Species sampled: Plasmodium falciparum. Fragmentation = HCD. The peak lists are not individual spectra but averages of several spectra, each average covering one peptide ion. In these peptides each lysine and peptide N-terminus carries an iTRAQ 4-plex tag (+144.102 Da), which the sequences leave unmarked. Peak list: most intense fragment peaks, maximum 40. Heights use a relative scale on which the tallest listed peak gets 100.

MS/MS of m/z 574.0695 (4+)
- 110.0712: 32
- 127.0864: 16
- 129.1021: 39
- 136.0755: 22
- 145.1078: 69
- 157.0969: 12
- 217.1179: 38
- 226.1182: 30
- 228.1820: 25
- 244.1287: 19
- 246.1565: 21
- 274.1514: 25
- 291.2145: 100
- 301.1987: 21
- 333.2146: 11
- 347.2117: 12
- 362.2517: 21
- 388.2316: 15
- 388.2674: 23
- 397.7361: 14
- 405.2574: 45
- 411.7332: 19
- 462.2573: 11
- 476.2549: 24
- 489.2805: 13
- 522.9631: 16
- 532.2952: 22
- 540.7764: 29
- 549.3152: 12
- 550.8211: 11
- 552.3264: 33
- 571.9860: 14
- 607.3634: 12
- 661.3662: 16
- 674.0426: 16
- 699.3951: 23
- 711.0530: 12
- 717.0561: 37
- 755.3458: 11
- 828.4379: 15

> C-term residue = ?
Lysine, K.

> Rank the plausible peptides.
EFKEEELKEFFNK - confident

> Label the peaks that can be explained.
145.11 = cleaved tag | 246.16 = a1 | 274.15 = b1 | 291.21 = y1 | 347.21 = b3^2 | 388.23 = y2-NH3 | 405.26 = y2 | 411.73 = b4^2 | 476.25 = b5^2 | 489.28 = b8^3 | 532.30 = b9^3 | 540.78 = b6^2 | 549.32 = FKE internal | 550.82 = y6^2 | 552.33 = y3 | 607.36 = y7^2 | 674.04 = y12^3 | 699.40 = y4 | 828.44 = y5

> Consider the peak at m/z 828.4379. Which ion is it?
At m/z 828.4379 the ion is y5, which denotes the last 5 residues (EFFNK), charge 1+.

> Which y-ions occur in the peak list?
y1, y2, y3, y4, y5, y6, y7 and y12.